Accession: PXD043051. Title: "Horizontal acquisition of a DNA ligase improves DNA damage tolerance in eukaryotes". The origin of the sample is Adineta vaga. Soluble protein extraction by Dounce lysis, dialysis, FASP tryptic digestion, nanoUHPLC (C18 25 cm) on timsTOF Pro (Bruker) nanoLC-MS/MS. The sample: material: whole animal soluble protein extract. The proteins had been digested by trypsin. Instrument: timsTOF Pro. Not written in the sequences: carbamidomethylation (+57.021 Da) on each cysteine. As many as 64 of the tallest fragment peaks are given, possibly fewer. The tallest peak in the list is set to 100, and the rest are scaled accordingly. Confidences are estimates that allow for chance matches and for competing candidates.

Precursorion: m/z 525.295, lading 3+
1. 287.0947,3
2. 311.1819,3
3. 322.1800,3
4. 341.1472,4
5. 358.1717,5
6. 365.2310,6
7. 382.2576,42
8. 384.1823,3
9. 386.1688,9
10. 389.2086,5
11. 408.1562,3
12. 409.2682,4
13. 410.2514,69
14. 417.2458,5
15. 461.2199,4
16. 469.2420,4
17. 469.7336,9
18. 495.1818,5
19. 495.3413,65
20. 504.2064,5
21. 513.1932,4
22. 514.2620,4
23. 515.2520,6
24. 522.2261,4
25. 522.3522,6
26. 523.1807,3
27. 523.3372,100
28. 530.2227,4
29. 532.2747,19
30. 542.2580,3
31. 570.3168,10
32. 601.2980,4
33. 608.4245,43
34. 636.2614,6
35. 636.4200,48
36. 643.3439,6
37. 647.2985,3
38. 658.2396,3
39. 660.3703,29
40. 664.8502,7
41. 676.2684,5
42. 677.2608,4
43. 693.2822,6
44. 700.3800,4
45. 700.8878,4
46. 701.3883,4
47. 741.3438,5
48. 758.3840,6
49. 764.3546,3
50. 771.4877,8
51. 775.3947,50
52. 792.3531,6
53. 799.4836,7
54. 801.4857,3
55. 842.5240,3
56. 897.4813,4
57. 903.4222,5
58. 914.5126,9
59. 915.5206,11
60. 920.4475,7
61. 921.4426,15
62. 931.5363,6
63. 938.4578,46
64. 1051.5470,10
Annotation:
m/z 417.2458: y4
m/z 532.2747: y5 +D
m/z 660.3703: y6 +K
m/z 775.3947: y7 +D
m/z 938.4578: y8 +Y
m/z 469.7336: y8++
m/z 1051.5470: y9 +I
m/z 311.1819: b3 +RGP
m/z 410.2514: b4 +V
m/z 523.3372: b5 +I
m/z 636.4200: b6 +I
m/z 799.4836: b7 +Y
m/z 914.5126: b8 +D
m/z 664.8502: b12++
m/z 514.2620: y5-H2O
m/z 515.2520: y5-NH3
m/z 643.3439: y6-NH3
m/z 920.4475: y8-H2O
m/z 921.4426: y8-NH3
m/z 461.2199: y8-NH3++
m/z 700.3800: y13-H2O++
m/z 897.4813: b8-NH3
m/z 570.3168: b10-H2O++
m/z 382.2576: a4
m/z 495.3413: a5
m/z 608.4245: a6
m/z 771.4877: a7
m/z 358.1717: int(KDN)
m/z 386.1688: int(DNGV)
m/z 701.3883: int(PVIIYD)
m/z 700.8878: y13-H2O++ isotope
Suggested sequence: RGPVIIYDKDNGVK (99%)
PTMs: none; Chemical formula: C70H116N20O21; Calculated monoisotopic mass: 1572.8624 Da; Intensity explained: 82%; Bonds covered: 9 of 13; Measured neutral mass: 1572.863 Da; Residues whose order the peaks leave open: R1-P3, N11-G12, V13-K14